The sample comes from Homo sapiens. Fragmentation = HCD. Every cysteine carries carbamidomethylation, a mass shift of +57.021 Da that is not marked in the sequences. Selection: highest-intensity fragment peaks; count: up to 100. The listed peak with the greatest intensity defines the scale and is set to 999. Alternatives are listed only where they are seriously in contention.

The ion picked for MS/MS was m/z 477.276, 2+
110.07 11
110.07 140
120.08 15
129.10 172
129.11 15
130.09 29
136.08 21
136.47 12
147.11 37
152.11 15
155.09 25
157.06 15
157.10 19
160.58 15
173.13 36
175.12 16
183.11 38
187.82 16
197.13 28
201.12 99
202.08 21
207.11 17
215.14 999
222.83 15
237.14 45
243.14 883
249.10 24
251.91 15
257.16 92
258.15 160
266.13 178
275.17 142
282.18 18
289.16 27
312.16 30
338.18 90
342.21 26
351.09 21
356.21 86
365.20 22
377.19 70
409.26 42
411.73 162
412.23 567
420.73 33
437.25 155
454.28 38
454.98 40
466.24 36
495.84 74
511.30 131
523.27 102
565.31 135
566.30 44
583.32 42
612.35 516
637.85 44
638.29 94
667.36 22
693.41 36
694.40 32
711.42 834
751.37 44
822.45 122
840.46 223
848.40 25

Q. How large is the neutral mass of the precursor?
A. 952.537 Da, from (m/z − 1.00728) × 2.

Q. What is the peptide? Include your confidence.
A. LEVTVHQK (high)

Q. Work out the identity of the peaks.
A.
y1	147.11
y2	275.17
y3	412.23
y4	511.30
y5	612.35
y6	711.42
y6++	356.21
y7	840.46
y7++	420.73
b2	243.14
b3	342.21
y1-H2O	129.10
y1-NH3	130.09
y2-H2O	257.16
y2-NH3	258.15
y6-H2O	693.41
y7-H2O	822.45
y7-H2O++	411.73
a2	215.14
int VT-CO	173.13
int VT-H2O	183.11
int VT	201.12
int VH	237.14
int HQ	266.13
int TVH	338.18
int VHQ	365.20
int VTVH	437.25
int TVHQ	466.24
immonium H	110.07